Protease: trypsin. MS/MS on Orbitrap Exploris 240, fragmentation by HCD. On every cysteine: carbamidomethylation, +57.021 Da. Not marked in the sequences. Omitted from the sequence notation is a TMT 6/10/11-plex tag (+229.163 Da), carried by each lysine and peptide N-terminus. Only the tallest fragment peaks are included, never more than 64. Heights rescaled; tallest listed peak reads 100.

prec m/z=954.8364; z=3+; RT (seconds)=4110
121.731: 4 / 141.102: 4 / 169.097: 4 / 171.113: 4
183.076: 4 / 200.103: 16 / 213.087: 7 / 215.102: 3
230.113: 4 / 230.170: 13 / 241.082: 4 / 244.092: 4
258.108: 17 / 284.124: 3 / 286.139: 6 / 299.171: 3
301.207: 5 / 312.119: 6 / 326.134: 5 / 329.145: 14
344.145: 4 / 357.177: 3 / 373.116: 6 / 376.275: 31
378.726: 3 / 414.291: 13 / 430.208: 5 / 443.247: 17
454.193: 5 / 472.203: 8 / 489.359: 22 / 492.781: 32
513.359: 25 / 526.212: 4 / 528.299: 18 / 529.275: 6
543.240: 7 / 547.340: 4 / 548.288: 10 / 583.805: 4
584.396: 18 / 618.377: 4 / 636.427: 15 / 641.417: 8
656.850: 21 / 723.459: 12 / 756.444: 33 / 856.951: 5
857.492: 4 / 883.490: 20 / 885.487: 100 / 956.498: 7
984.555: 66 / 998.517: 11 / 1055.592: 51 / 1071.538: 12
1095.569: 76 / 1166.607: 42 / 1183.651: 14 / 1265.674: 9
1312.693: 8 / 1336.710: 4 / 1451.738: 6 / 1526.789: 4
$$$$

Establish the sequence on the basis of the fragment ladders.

The neutral mass calculated from the precursor m/z 954.8364 and charge 3+ is 2861.487 Da.

y series, C-terminal end first, starting from the mass of water plus a proton (19.018):
y1 376.275: +357.257 = K(+229.16)
y2 489.359: +113.084 = L/I
y3 636.427: +147.068 = F
y4 723.459: +87.032 = S
y5 883.490: +160.031 = C(+57.02)
y6 998.517: +115.027 = D
y7 1095.569: +97.052 = P
y8 1166.607: +71.038 = A
y9 1265.674: +99.067 = V
y10 1336.710: +71.036 = A
y11 1451.738: +115.028 = D
MH+ - last y ion: 1410.76 = an unresolved gap

With a proton (1.007) as the starting point, the b ladder from the N-terminus reads:
b1 301.207: +300.200 = A with the terminal +229.16
b2 414.291: +113.084 = L/I
b3 513.359: +99.068 = V
b4 584.396: +71.037 = A
b5 641.417: +57.021 = G
b6 756.444: +115.027 = D
b7 885.487: +129.043 = E
b8 984.555: +99.068 = V
b9 1055.592: +71.037 = A
b10 1183.651: +128.059 = Q
b11 1312.693: +129.042 = E
b13 1526.789: +214.096 = a mass that would fit D + V

The complement of y 1451.738 lies 99.07 from b 1312.693: V

Matched to AIVAGDEVAQEVDAVAPDCSFLK, 2861.489 Da calc. The steps do not tell L from I, so the letters chosen there are not shown by the ladders.

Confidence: almost certain, 99%
Annotation: {"y1": 376.275, "y2": 489.359, "y3": 636.427, "y4": 723.459, "y5": 883.490, "y6": 998.517, "y7": 1095.569, "y7++": 548.288, "y8": 1166.607, "y8++": 583.805, "y9": 1265.674, "y10": 1336.710, "y11": 1451.738, "b1": 301.207, "b2": 414.291, "b3": 513.359, "b4": 584.396, "b5": 641.417, "b6": 756.444, "b7": 885.487, "b8": 984.555, "b9": 1055.592, "b10": 1183.651, "b11": 1312.693, "b13": 1526.789, "a7": 857.492, "internal AP-CO": 141.102, "internal AP": 169.097, "internal VA": 171.113, "internal AQ": 200.103, "internal PD": 213.087, "internal VD": 215.102, "internal QE-CO": 230.113, "internal AGD": 244.092, "internal QE": 258.108, "internal APD": 284.124, "internal VDA": 286.139, "internal VAQ": 299.171, "internal DEV-H2O": 326.134, "internal AQE": 329.145, "internal DEV": 344.145, "internal QEV": 357.177, "internal PDC": 373.116, "internal QEVD": 472.203, "tag ion": 230.170}